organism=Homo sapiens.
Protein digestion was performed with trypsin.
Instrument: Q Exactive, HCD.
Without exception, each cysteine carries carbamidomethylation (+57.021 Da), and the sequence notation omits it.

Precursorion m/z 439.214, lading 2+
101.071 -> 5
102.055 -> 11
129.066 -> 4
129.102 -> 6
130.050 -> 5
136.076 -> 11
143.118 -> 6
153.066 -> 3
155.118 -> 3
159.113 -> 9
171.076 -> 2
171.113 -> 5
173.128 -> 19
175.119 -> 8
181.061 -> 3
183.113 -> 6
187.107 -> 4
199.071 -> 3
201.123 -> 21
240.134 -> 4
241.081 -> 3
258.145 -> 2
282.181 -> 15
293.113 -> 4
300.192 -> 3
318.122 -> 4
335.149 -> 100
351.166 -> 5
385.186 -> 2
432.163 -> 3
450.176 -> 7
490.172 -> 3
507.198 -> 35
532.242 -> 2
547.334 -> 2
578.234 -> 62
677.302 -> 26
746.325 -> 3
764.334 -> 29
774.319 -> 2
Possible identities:
- LSVAGN[Deamidated]CR (prob. 99%)
Mods: deamidation on N6
Formula: C34H60N12O13S
Calculated mass: 876.4124 Da
Share of listed intensity explained: 85%
Backbone bonds with an ion: 7 of 7
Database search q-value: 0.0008
Source protein: NADH-ubiquinone oxidoreductase 75 kDa subunit, mitochondrial (NDUFS1, P28331)
Residues: 69-76
Species: Homo sapiens
Observed mass: 876.413 Da
Residues the ladder does not order: none
Ions assigned: 101.071 int. AG-CO, 129.066 int. AG, 143.118 int. VA-CO, 159.113 int. SV-CO, 171.113 int. VA, 173.128 a2, 175.119 y1, 183.113 b2-H2O, 187.107 int. SV, 201.123 b2, 240.134 int. SVA-H2O, 258.145 int. SVA, 282.181 b3-H2O, 300.192 b3, 318.122 y2-NH3, 335.149 y2, 432.163 y3-H2O, 450.176 y3, 490.172 y4-NH3, 507.198 y4, 578.234 y5, 677.302 y6, 746.325 y7-H2O, 764.334 y7